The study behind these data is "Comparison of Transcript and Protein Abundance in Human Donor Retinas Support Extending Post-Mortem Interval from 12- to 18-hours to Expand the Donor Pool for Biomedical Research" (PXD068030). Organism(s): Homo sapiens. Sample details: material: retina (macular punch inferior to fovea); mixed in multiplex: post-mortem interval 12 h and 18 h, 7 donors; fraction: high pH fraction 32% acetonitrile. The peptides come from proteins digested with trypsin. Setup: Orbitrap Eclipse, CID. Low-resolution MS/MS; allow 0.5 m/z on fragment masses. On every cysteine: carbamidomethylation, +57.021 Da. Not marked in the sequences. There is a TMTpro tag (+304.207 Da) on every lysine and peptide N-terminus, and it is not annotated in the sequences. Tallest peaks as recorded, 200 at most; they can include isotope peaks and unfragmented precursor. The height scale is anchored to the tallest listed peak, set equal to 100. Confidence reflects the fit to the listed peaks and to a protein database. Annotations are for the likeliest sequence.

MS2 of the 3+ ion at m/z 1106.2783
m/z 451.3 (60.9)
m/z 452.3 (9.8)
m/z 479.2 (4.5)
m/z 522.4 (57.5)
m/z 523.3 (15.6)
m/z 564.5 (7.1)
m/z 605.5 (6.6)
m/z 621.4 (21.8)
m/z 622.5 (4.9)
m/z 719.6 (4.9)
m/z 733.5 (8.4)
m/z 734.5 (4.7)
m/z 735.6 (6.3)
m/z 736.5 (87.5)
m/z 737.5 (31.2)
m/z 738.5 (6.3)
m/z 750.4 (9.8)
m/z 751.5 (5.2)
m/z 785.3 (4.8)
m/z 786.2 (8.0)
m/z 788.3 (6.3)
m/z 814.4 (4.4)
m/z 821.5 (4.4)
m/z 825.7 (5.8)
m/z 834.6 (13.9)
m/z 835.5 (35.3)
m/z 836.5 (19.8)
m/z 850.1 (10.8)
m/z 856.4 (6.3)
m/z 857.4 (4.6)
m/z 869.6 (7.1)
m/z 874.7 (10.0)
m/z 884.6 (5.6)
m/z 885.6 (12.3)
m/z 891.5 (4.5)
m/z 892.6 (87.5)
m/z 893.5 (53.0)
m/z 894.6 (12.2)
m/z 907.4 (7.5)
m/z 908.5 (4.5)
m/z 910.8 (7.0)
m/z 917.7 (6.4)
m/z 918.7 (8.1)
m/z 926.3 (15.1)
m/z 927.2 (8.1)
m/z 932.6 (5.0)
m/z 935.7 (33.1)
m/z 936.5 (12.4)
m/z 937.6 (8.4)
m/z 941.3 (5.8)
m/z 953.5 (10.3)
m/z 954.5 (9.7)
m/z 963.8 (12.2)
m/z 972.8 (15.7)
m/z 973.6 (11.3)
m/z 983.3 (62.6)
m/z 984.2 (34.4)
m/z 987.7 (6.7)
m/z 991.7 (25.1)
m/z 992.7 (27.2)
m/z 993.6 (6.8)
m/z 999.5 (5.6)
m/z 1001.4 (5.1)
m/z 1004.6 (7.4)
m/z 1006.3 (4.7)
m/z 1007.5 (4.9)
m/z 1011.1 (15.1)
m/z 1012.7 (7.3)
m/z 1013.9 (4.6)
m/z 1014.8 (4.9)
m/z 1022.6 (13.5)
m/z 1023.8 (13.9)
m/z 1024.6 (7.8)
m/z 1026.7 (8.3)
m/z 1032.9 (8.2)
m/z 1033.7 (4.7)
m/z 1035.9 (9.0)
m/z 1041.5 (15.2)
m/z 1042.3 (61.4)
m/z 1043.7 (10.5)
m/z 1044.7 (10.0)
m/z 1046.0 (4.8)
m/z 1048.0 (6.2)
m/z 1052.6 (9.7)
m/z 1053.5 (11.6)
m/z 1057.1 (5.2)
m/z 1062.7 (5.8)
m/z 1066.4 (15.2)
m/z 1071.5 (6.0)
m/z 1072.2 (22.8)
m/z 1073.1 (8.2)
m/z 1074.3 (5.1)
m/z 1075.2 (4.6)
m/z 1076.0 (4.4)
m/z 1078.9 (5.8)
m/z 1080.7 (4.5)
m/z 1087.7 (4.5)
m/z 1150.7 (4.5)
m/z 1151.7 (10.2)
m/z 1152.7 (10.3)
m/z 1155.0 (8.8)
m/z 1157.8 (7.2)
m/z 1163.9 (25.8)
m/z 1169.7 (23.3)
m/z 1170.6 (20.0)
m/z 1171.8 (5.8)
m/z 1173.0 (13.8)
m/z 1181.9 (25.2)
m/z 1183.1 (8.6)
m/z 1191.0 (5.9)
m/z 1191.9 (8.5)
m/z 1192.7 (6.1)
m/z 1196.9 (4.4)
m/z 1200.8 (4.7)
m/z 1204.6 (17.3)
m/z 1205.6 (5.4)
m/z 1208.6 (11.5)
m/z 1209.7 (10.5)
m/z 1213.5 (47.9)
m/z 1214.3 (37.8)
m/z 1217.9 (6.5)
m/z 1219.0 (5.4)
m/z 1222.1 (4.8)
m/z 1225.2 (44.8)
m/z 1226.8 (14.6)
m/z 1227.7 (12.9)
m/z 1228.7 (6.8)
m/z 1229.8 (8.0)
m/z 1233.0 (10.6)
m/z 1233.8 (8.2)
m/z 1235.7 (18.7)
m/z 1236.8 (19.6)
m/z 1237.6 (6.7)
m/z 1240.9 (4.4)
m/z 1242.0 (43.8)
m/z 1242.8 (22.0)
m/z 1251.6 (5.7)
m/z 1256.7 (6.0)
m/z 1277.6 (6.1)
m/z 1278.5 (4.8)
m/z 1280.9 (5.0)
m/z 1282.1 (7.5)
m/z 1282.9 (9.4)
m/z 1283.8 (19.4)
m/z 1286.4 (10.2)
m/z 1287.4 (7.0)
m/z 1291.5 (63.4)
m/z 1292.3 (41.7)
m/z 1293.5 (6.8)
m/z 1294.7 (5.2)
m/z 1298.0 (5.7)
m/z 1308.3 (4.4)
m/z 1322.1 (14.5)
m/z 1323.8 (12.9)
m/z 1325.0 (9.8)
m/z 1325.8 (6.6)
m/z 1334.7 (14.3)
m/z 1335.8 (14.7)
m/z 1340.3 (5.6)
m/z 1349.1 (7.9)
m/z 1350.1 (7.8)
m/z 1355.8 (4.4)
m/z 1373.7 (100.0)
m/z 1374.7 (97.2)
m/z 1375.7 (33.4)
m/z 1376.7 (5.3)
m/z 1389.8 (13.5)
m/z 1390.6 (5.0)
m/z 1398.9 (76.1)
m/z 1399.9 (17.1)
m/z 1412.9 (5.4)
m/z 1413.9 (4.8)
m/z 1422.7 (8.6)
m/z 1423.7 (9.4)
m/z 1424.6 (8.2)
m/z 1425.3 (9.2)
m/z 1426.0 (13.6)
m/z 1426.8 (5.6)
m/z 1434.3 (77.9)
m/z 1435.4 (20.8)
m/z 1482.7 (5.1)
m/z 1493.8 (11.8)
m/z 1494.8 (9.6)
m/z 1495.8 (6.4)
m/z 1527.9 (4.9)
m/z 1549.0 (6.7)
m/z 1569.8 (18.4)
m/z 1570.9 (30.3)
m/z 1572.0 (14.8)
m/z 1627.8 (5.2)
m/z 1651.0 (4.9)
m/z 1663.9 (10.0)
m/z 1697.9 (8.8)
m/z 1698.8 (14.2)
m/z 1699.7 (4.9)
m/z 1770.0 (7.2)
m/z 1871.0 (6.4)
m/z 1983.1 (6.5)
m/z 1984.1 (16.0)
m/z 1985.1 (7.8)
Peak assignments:
y1 451.3
y2 522.4
y3 621.4
y4 736.5
y5 835.5
y6 892.6
y7 991.7
y9 1235.7
y10 1334.7
y15(2+) 874.7
y17(2+) 972.8
y21(2+) 1191.9
b4 733.5
b5 834.6
b7 1022.6
b8 1169.7
b9 1226.8
b10 1373.7
b12 1569.8
b14 1697.9
b16(2+) 935.7
b17 1983.1
b20(2+) 1163.9
b21(2+) 1213.5
b23(2+) 1291.5
b7-18 1004.6
b8-18 1151.7
b10-18 1355.8
b17-18(2+) 983.3
b22(2+) or y22(2+) 1242.0
y1 M+1 452.3
y2 M+1 523.3
y3 M+1 622.5
b4 M+1 734.5
y4 M+1 737.5
y5 M+1 836.5
y6 M+1 893.5
b8 M+1 1170.6
b9 M+1 1227.7
y10 M+1 1335.8
b10 M+1 1374.7
Candidates:
* LDSLTTSFGFPVGAATLVDEVGVDVAK - almost certain, 99%
Modified residues: only the fixed ones
Formula: C138[13C]14H244N30[15N]4O47
Calculated monoisotopic mass: 3315.8099 Da
Matched intensity: 42%
Bonds covered: 19 of 26
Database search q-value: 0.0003
Neutral mass: 3315.813 Da